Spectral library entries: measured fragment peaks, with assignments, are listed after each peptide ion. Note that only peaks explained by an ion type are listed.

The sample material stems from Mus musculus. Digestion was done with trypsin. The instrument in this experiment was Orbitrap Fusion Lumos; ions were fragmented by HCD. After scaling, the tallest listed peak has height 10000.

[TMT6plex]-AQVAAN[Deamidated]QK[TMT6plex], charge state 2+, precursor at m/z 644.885
230.170=7068 "whole tag"
273.212=1427 "a1"
301.207=2549 "b1"
376.276=3002 "y1"
401.270=923 "a2"
429.266=4102 "b2"
486.323=563 "y2-H2O"
487.308=1442 "y2-NH3"
500.340=1118 "a3"
504.334=10000 "y2"
528.335=2360 "b3"
599.372=3667 "b4"
619.361=3597 "y3"
635.882=418 "p-H2O(2+)"
670.409=2568 "b5"
690.400=1916 "y4"
761.436=1860 "y5"
785.436=9709 "b6"
860.504=1002 "y6"
885.498=435 "a7"
913.491=758 "b7"
971.532=461 "y7-NH3"
988.561=619 "y7"
Estimated confidence: 99%

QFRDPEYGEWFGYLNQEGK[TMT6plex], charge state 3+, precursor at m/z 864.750
120.081=2654 "immonium F"
136.076=5791 "immonium Y"
159.092=8330 "immonium W"
193.097=660 "YG-CO internal"
221.092=638 "YG internal"
227.102=677 "PE internal"
230.170=3884 "whole tag"
336.698=742 "y4-H2O(2+)"
368.160=668 "FGY internal"
376.276=2820 "y1"
391.176=615 "WFG internal"
432.236=689 "b3"
433.297=10000 "y2"
530.235=880 "b4-NH3"
544.329=1289 "y3-H2O"
547.262=3354 "b4"
562.340=6689 "y3"
673.372=2225 "y4-NH3"
690.398=2854 "y4"
745.362=702 "a6"
756.331=774 "b6-NH3"
773.358=2389 "b6"
787.414=1963 "y5-NH3"
804.440=6172 "y5"
900.498=955 "y6-NH3"
908.427=770 "a7"
917.525=2993 "y6"
919.398=567 "b7-NH3"
936.419=1097 "b7"
976.419=592 "b8-NH3"
993.442=1412 "b8"
1080.588=685 "y7"
1094.488=2537 "a9"
1104.474=1290 "b9-H2O"
1105.463=2322 "b9-NH3"
1120.584=854 "y8-NH3"
1122.483=8037 "b9"
1137.609=2191 "y8"
1280.567=1029 "a10"
1281.571=1445 "a10 iso1"
1291.543=618 "b10-NH3"
1308.564=1476 "b10"
1309.566=1794 "b10 iso1"
1512.651=981 "b12"
1513.653=1682 "b12 iso1"
Estimated confidence: 99%

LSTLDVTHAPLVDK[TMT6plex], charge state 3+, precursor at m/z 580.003
173.129=970 "a2"
181.108=322 "HA-CO internal"
183.113=369 "b2-H2O"
183.149=491 "PL-CO internal"
187.144=854 "TL-CO internal"
189.087=192 "ST internal"
201.124=651 "b2"
209.103=759 "HA internal"
211.119=204 "TH-CO internal"
211.144=374 "PL internal"
215.139=305 "TL internal"
230.170=985 "whole tag"
239.114=785 "TH internal"
284.161=817 "b3-H2O"
310.151=658 "THA internal"
316.151=179 "DVT internal"
330.166=498 "TLD internal"
338.183=282 "VTH internal"
376.276=3445 "y1"
400.758=248 "y5(2+)"
409.220=175 "VTHA internal"
417.198=279 "STLD internal"
429.235=147 "TLDV internal"
453.210=676 "DVTH internal"
491.303=3008 "y2"
504.806=223 "y7(2+)"
555.330=162 "y8(2+)"
590.372=2495 "y3"
662.378=196 "y10(2+)"
703.455=1084 "y4"
782.497=257 "y5-H2O"
800.508=10000 "y5"
812.959=159 "y13(2+)"
871.545=2664 "y6"
938.494=209 "b9"
1008.603=507 "y7"
1109.651=338 "y8"
Estimated confidence: 99%